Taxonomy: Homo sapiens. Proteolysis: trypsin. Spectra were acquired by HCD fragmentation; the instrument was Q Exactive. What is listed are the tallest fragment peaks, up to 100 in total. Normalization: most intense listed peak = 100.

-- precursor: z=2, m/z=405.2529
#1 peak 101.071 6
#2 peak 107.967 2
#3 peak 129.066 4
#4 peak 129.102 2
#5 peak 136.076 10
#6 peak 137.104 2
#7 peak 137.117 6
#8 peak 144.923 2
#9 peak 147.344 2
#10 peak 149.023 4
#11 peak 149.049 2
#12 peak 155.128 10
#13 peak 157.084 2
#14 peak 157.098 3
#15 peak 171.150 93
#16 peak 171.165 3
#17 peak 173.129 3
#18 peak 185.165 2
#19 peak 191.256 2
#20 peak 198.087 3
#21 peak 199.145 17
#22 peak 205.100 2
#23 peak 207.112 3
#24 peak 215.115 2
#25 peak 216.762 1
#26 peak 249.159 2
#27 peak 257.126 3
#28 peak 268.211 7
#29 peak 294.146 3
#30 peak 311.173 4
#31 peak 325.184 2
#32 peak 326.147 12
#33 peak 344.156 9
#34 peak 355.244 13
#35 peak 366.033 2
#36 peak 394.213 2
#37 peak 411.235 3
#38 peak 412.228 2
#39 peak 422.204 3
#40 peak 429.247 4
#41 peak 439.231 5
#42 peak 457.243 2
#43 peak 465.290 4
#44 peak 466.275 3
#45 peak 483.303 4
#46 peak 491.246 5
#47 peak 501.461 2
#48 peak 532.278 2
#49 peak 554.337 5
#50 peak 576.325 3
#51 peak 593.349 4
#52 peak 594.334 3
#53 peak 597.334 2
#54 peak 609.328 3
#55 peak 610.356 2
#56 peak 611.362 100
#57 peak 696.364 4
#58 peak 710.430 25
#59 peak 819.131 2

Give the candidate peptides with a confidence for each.
1. VVGAQSLK[+8.0142], probability 99%

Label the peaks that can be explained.
mz,ion
101.071,imm Q
129.066,int GA
129.102,int VG-CO
137.117,y1-H2O
155.128,y1
157.098,int VG
171.150,a2
199.145,b2
257.126,int GAQ
268.211,y2
344.156,int GAQS
355.244,y3
465.290,y4-H2O
466.275,y4-NH3
483.303,y4
554.337,y5
593.349,y6-H2O
594.334,y6-NH3
611.362,y6
710.430,y7

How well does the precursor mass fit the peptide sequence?
The computed m/z is 405.2522; the error is therefore +1.8 ppm.

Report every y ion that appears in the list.
y1, y2, y3, y4, y5, y6 and y7.

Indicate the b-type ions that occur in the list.
b2.

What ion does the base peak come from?
Peak m/z 611.362 -> y6: the last 6 residues (GAQSLK), charge 1+.